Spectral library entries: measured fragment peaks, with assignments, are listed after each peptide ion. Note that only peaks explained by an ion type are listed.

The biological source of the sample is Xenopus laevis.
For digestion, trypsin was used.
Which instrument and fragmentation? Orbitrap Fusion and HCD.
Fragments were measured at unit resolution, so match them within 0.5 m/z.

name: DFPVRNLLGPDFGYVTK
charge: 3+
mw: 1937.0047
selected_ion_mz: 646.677
masses: [235.04, 838.68, 714.41, 463.83, 136.01, 983.44, 129.02, 248.14, 829.31, 567.10, 842.33, 926.41, 347.22, 955.43, 147.11]
heights: [100, 64, 38, 33, 31, 30, 26, 25, 24, 22, 19, 16, 16, 15, 14]
ion: ["a(2)", "y(15)^2", "y(6)", "y(8)^2", "Imm-Y", "y(9)", "y(1)-H2O", "y(2)", "y(7)", "y(5)", "b(7)", "y(8)", "y(3)", "b(8)", "y(1)"]
Est. probability: 0.99

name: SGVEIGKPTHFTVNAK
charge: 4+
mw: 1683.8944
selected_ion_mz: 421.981
masses: [129.05, 507.86, 147.10, 532.29, 679.28, 408.71, 201.13, 332.13, 712.53, 1014.40, 315.16, 340.23, 226.18, 533.21, 816.32, 721.24]
heights: [100, 22, 17, 15, 14, 13, 12, 11, 10, 9, 8, 8, 7, 7, 4, 3]
ion: ["y(1)-H2O", "y(9)^2", "y(1)", "y(5)", "y(6)", "y(7)^2", "y(2)-NH3", "y(3)", "y(13)-H2O^2", "y(9)", "y(3)-NH3", "y(6)^2", "b(3)-H2O", "y(5) iso1", "y(7)", "y(13)^2"]
Est. probability: 0.99

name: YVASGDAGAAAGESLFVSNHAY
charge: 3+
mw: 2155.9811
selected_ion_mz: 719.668
masses: [136.01, 235.10, 837.29, 690.24, 591.22, 263.07, 390.09, 838.38, 1037.50, 863.27, 792.37, 334.08, 1223.57, 1189.40, 467.67, 432.31, 574.16]
heights: [100, 76, 69, 50, 39, 39, 34, 27, 26, 24, 23, 22, 20, 18, 18, 17, 16]
ion: ["Imm-Y", "a(2)", "y(7)", "y(6)", "y(5)", "b(2)", "y(3)", "y(7) iso1", "y(9)", "b(10)", "b(9)", "b(3)", "y(11)", "b(14)-H2O", "b(11)^2", "b(10)^2", "y(5)-NH3"]
Est. probability: 0.99

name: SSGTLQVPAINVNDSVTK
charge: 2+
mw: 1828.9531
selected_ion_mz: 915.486
masses: [1157.54, 1158.54, 1256.65, 655.34, 1257.60, 428.18, 876.43, 673.34, 556.19, 333.21, 315.17, 574.27, 663.24, 446.24, 1384.80, 989.47, 1140.63, 495.28, 1367.68, 129.08, 762.39, 1060.47, 877.47, 579.43]
heights: [100, 50, 15, 11, 10, 10, 10, 8, 7, 7, 7, 7, 6, 5, 5, 5, 5, 4, 4, 3, 3, 3, 3, 3]
ion: ["y(11)", "y(11) iso1", "y(12)", "b(7)-H2O", "y(12) iso1", "b(5)-H2O", "y(8)", "b(7)", "b(6)-H2O", "b(4)", "b(4)-H2O", "b(6)", "y(6)", "b(5)", "y(13)", "y(9)", "y(11)-NH3", "y(9)^2", "y(13)-NH3", "y(1)-H2O", "y(7)", "y(10)", "y(8) iso1", "y(11)^2"]
Est. probability: 0.99